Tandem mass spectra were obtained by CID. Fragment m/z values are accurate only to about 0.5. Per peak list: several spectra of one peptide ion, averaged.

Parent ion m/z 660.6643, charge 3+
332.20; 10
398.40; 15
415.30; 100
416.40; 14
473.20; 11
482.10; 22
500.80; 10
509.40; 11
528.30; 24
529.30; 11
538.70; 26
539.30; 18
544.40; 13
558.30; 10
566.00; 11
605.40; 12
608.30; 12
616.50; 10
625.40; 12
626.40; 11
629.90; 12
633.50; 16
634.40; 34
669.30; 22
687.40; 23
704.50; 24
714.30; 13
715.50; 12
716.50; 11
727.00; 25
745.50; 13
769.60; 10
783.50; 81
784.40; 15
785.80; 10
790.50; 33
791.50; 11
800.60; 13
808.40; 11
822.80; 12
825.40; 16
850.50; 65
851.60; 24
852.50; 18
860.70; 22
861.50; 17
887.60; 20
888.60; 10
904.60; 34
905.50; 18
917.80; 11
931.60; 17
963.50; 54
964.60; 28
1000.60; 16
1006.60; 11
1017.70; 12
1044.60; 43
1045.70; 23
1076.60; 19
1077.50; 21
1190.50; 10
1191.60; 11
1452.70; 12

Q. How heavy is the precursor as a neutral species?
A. Mass (neutral) 1978.971 Da, computed as (m/z − 1.00728) × 3.

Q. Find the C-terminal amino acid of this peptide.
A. K, lysine.

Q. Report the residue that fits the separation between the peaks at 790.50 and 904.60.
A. Delta = 114.10; match: asparagine (N) (residue mass 114.04).

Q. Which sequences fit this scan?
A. M(ox)IAPEEYILNFDIPNGK
Estimated confidence: very high, 99%
Next best: none found

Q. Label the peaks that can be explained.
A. b(3) = 332.20 | y(4) = 415.30 | y(4) 13C = 416.40 | y(9)(2+) = 509.40 | y(5) = 528.30 | y(5) 13C = 529.30 | b(5) = 558.30 | y(10)(2+) = 566.00 | y(6)-H2O = 625.40 | b(11)(2+) or b(6)-H2O = 669.30 | b(6) = 687.40 | b(12)(2+) = 727.00 | b(13)(2+) = 783.50 | y(7) = 790.50 | y(7) 13C = 791.50 | b(7) = 850.50 | b(7) 13C = 851.60 | y(15)(2+) = 860.70 | y(8) = 904.60 | y(8) 13C = 905.50 | b(16)(2+) = 917.80 | b(8) = 963.50 | b(8) 13C = 964.60 | y(9)-NH3 = 1000.60 | y(9) = 1017.70 | b(9) = 1076.60 | b(12) = 1452.70

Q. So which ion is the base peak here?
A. The peak at m/z 415.30 is y(4): the last 4 residues (PNGK), charge 1+.

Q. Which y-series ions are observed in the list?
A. y4, y5, y7, y8, y9, y10 and y15.

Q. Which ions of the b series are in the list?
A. b3, b5, b6, b7, b8, b9, b12, b13 and b16.

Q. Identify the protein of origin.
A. Oxysterol-binding protein homolog C23B6.01c (SPCC23B6.01c, Q9UUA1), residues 355 to 371.